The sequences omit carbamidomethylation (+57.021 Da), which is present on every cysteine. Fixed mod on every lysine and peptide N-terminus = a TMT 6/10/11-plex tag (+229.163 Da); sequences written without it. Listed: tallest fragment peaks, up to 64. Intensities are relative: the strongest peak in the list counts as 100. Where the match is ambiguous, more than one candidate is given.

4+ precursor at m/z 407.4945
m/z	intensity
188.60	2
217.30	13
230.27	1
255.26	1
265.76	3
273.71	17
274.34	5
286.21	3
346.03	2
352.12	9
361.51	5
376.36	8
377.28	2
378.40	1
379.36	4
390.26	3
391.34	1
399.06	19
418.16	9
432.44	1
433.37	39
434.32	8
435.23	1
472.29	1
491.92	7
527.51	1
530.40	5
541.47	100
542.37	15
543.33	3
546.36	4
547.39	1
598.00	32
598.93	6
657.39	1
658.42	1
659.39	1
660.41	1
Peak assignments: 376.36 [y1]; 433.37 [y2]; 217.30 [y2++]; 546.36 [y3]; 273.71 [y3++]; 352.12 [y5++]; 491.92 [b7++]; 541.47 [b8++]; 598.00 [b9++]; 390.26 [b5-H2O++]; 377.28 [y1 isotope]; 434.32 [y2 isotope]; 547.39 [y3 isotope]
Best candidate: ELTSHQGVLGK
Reliability: near certain
Modifications: only the fixed ones | Explained intensity: 72% | Backbone bonds with an ion: 5 of 10 | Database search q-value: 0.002 | Organism: Homo sapiens | Stretches of unproven order: E1-Q6

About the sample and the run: Species sampled: Homo sapiens. Sample details: material: GFP-trap pulldown from cultured cells; treatment: GFP-trap pull-down; method: TMT 10plex, high-pH fractionated, SPS-MS3, Proteome Discoverer result file. Cleavage enzyme: trypsin. The spectra were recorded with CID fragmentation. Expect fragment mass errors of up to 0.5 m/z.